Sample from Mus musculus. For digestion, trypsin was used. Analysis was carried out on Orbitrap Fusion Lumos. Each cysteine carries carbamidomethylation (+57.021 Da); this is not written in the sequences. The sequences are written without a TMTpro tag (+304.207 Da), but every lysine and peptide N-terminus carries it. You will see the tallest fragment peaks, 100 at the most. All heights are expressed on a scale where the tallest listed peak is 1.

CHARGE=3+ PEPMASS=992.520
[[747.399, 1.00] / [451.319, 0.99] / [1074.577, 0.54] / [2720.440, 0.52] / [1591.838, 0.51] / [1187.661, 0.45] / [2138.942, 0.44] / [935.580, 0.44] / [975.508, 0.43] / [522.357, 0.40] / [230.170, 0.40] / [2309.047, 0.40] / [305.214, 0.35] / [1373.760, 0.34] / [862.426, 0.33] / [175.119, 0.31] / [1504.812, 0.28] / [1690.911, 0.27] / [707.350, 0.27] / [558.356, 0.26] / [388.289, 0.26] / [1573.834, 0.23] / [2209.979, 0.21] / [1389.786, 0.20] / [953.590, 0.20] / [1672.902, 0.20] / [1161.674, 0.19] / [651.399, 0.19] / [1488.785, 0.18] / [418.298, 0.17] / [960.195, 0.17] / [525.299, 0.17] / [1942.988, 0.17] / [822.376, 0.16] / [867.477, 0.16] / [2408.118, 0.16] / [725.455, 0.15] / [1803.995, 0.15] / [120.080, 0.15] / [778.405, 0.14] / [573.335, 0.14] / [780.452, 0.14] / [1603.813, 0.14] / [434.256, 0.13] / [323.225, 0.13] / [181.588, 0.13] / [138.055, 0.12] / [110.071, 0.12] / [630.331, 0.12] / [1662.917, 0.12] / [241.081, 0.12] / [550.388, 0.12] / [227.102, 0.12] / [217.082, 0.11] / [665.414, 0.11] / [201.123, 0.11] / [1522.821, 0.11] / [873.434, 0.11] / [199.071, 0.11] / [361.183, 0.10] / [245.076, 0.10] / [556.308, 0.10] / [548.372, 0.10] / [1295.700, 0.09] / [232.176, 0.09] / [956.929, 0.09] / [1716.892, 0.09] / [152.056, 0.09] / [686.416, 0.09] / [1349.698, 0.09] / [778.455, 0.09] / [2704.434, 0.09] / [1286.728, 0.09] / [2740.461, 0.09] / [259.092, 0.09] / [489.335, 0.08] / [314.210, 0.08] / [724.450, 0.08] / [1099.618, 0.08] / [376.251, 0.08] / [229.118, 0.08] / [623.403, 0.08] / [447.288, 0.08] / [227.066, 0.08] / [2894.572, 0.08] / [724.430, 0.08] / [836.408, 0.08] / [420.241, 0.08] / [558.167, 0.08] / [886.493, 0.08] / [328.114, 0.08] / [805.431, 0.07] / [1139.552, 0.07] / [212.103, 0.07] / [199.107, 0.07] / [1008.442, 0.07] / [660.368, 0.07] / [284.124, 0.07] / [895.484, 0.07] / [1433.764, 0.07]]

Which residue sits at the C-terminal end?
Arginine [R].

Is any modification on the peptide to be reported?
Yes, the peptide is modified: phosphorylation on S3.

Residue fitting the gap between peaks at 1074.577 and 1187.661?
The residue mass of leucine or isoleucine (L/I) is 113.084, which matches the gap of 113.084.

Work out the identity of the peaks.
175.12 (y1+), 573.34 (y5+), 660.37 (y6+), 747.40 (y7+), 862.43 (y8+), 975.51 (y9+), 1074.58 (y10+), 1187.66 (y11+), 1286.73 (y12+), 1373.76 (y13+), 1488.79 (y14+), 1603.81 (y15+), 1716.89 (y16+), 1942.99 (y18+), 434.26 (b1+), 630.33 (b5++), 556.31 (y5-NH3+), 935.58 (b3-H3PO4+), 1161.67 (b5-H3PO4+), 1389.79 (b7-H3PO4+), 1504.81 (b8-H3PO4+), 1591.84 (b9-H3PO4+), 836.41 (b9-H2O++), 1690.91 (b10-H3PO4+), 1804.00 (b11-H3PO4+), 1295.70 (b19-H3PO4++), 305.21 (whole tag)

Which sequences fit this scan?
EKS(ph)PEIDDSVIVIDSSPTSIR, 0.99

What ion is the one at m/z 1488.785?
The ion y14+ accounts for m/z 1488.785: the last 14 residues (DSVIVIDSSPTSIR), charge 1+.

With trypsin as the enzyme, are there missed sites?
1 left uncut: after K2.

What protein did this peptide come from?
ATPase family AAA domain-containing protein 5 (Atad5, Q4QY64), residues 725 to 745.